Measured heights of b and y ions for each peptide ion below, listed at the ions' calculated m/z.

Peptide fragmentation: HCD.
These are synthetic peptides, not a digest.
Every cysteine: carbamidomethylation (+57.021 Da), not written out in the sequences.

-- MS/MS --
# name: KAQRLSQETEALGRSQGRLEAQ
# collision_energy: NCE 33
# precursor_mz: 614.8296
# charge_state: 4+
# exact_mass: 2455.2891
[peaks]
(147.076,31) <y1>
(200.139,3) <b2>
(218.114,7) <y2>
(242.653,2) <b4++>
(299.195,1) <b5++>
(328.198,1) <b3>
(342.711,4) <b6++>
(406.741,5) <b7++>
(444.730,1) <y8++>
(471.262,11) <b8++>
(484.299,1) <b4>
(505.934,1) <y14+++>
(521.786,5) <b9++>
(522.781,2) <y9++>
(551.292,10) <y10++>
(586.307,6) <b10++>
(595.318,1) <b16+++>
(607.834,13) <y11++>
(621.826,4) <b11++>
(643.352,36) <y12++>
(673.363,2) <y6>
(678.367,1) <b12++>
(684.415,3) <b6>
(707.873,25) <y13++>
(710.373,5) <y19+++>
(747.068,4) <b20+++>
(753.060,30) <y20+++>
(758.397,29) <y14++>
(770.747,6) <b21+++>
(776.739,100) <y21+++>
(801.421,1) <y7>
(812.474,2) <b7>
(822.919,13) <y15++>
(886.948,2) <y16++>
(888.453,3) <y8>
(930.464,4) <y17++>
(941.516,1) <b8>
(987.006,2) <y18++>
(1101.576,1) <y10>

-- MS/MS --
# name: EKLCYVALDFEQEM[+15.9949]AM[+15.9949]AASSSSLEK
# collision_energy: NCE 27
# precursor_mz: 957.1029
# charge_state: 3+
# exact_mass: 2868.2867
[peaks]
(147.113,30) <y1>
(258.145,18) <b2>
(276.155,20) <y2>
(563.304,17) <y5>
(650.336,26) <y6>
(737.368,83) <y7>
(793.391,34) <b6>
(808.405,100) <y8>
(813.379,24) <b13++>
(864.428,36) <b7>
(879.442,95) <y9>
(922.416,23) <b15++>
(977.512,33) <b8>
(1026.477,80) <y10>
(1092.539,34) <b9>
(1097.514,48) <y11>
(1239.608,28) <b10>
(1244.550,64) <y12>
(1370.629,23) <y24++>
(1373.592,27) <y13>

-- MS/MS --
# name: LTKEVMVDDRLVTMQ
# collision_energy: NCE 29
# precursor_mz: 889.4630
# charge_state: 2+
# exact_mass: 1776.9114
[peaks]
(147.076,19) <y1>
(478.233,83) <y4>
(591.317,8) <y5>
(594.308,15) <b10++>
(816.428,3) <b14++>
(1187.609,20) <b10>
(1300.693,100) <b11>
(1631.849,4) <b14>

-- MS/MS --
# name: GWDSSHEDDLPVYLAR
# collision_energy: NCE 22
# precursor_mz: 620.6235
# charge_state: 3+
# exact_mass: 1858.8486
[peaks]
(244.108,13) <b2>
(246.156,1) <y2>
(359.135,1) <b3>
(359.240,5) <y3>
(359.716,100) <y6++>
(416.258,3) <y7++>
(515.181,7) <b9++>
(522.303,29) <y4>
(531.285,1) <y9++>
(571.723,19) <b10++>
(669.784,5) <b12++>
(718.425,63) <y6>
(751.368,6) <y13++>
(808.881,35) <y14++>
(1029.354,19) <b9>
(1142.438,53) <b10>

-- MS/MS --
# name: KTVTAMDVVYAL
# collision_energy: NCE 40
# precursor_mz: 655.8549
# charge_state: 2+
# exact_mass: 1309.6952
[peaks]
(132.102,71) <y1>
(203.139,70) <y2>
(230.150,4) <b2>
(329.218,11) <b3>
(374.189,4) <b7++>
(423.723,1) <b8++>
(430.266,7) <b4>
(501.303,20) <b5>
(632.344,20) <b6>
(747.371,90) <b7>
(810.407,5) <y7>
(846.439,100) <b8>
(945.507,53) <b9>
(1108.571,4) <b10>

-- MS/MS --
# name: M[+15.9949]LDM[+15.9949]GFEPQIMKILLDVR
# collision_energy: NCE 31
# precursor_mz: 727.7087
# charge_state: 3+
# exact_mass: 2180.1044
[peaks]
(175.119,7) <y1>
(261.127,18) <b2>
(274.187,100) <y2>
(376.154,13) <b3>
(389.214,5) <y3>
(428.784,3) <y7++>
(494.305,2) <y8++>
(502.298,6) <y4>
(523.189,3) <b4>
(550.847,2) <y9++>
(580.211,1) <b5>
(614.876,1) <y10++>
(615.382,14) <y5>
(663.402,30) <y11++>
(727.279,2) <b6>
(727.924,6) <y12++>
(783.872,1) <b13++>
(801.458,4) <y13++>
(829.969,14) <y14++>
(856.322,5) <b7>
(856.561,10) <y7>
(903.486,9) <y15++>
(954.469,1) <b16++>
(961.000,11) <y16++>
(987.602,10) <y8>
(1081.433,2) <b9>
(1100.686,5) <y9>
(1228.745,1) <y10>
(1325.797,8) <y11>
(1454.840,1) <y12>

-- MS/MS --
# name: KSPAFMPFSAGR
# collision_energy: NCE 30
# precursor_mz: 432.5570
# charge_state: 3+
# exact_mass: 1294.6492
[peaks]
(175.119,18) <y1>
(232.140,3) <y2>
(303.178,12) <y3>
(317.669,41) <y6++>
(384.224,10) <b4>
(390.210,55) <y4>
(531.293,46) <b5>
(537.278,50) <y5>
(634.331,100) <y6>
(662.333,21) <b6>
(765.371,3) <y7>

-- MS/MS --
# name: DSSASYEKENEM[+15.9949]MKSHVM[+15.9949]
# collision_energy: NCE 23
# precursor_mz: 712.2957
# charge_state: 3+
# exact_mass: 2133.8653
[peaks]
(166.053,22) <y1>
(203.066,18) <b2>
(265.122,16) <y2>
(290.098,5) <b3>
(361.135,13) <b4>
(448.195,9) <y7++>
(569.738,13) <y9++>
(620.752,11) <b11++>
(698.307,37) <y11++>
(762.828,27) <y12++>
(844.360,43) <y13++>
(887.876,100) <y14++>
(895.383,5) <y7>
(923.394,36) <y15++>
(935.883,21) <b16++>
(966.910,52) <y16++>
(985.417,22) <b17++>
(997.411,6) <b9>

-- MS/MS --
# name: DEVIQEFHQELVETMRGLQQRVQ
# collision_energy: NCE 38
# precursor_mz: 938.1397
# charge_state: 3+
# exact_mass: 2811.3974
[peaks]
(147.076,29) <y1>
(245.077,100) <b2>
(246.145,6) <y2>
(344.145,46) <b3>
(673.354,6) <y11++>
(779.430,8) <y13++>
(828.469,11) <y7>
(843.951,5) <y14++>
(907.981,14) <y15++>
(976.510,17) <y16++>
(1050.044,14) <y17++>
(1114.566,9) <y18++>
(1178.595,14) <y19++>

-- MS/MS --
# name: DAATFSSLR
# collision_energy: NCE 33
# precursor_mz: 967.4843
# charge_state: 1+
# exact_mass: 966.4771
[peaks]
(175.119,37) <y1>
(187.071,7) <b2>
(258.108,14) <b3>
(288.203,7) <y2>
(359.156,20) <b4>
(375.235,6) <y3>
(462.267,5) <y4>
(506.225,6) <b5>
(593.257,4) <b6>
(609.336,6) <y5>
(680.289,1) <b7>
(710.383,3) <y6>
(781.420,4) <y7>
(852.457,100) <y8>

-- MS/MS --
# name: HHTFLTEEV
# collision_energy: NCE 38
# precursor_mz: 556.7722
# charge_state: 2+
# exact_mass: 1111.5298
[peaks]
(118.086,44) <y1>
(247.129,15) <y2>
(275.125,100) <b2>
(369.190,6) <b6++>
(376.171,16) <y3>
(376.173,16) <b3>
(523.241,35) <b4>
(636.325,24) <b5>
(737.372,6) <y6>
(737.373,6) <b6>
(866.416,8) <b7>